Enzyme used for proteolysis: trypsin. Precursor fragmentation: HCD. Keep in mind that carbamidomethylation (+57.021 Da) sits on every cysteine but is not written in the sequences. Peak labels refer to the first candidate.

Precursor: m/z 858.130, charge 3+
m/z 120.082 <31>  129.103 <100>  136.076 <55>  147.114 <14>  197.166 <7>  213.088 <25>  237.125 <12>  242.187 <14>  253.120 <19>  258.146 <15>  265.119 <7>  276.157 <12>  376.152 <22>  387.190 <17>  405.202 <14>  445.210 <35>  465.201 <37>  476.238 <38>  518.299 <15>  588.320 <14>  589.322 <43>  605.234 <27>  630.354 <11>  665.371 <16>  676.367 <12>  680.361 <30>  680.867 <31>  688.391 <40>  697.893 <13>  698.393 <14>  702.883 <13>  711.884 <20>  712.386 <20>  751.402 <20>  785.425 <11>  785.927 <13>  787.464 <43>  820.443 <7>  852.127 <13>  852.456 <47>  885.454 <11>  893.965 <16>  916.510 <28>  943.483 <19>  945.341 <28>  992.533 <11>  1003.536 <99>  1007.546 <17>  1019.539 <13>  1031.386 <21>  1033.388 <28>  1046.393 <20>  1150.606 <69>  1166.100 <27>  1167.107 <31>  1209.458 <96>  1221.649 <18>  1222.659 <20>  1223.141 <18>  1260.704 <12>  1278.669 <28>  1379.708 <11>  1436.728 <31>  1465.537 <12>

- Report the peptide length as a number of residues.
  A total of 23 residues.

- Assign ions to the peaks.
  147.114 [y(1)+], 276.157 [y(2)+], 405.202 [y(3)+], 476.238 [y(4)+], 589.322 [y(5)+], 688.391 [y(6)+], 787.464 [y(7)+], 916.510 [y(8)+], 1003.536 [y(9)+], 1150.606 [y(10)+], 1221.649 [y(11)+], 1278.669 [y(12)+], 1379.708 [y(13)+], 1436.728 [y(14)+], 1166.100 [y(21)++], 1222.659 [y(22)++], 242.187 [b(2)+], 518.299 [b(4)+], 665.371 [b(5)+], 676.367 [b(12)++], 711.884 [b(13)++], 785.425 [b(14)++], 992.533 [b(18)++], 129.103 [y(1)-H2O+], 258.146 [y(2)-H2O+], 387.190 [y(3)-H2O+], 1019.539 [y(19)-NH3++], 588.320 [b(10)-H2O++], 702.883 [b(13)-H2O++], 852.127 [precursor-H2O+++], 852.456 [precursor-NH3+++], 120.082 [immonium F], 712.386 [b(13)++ 13C], 785.927 [b(14)++ 13C]

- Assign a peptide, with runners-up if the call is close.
  1. KIFEFKETLGTGAFSEVVLAEEK (confidence 0.99)

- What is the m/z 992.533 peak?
  m/z 992.533 represents b(18)++, namely the first 18 residues (KIFEFKETLGTGAFSEVV), charge 2+.

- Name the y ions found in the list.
  y1, y2, y3, y4, y5, y6, y7, y8, y9, y10, y11, y12, y13, y14, y21 and y22.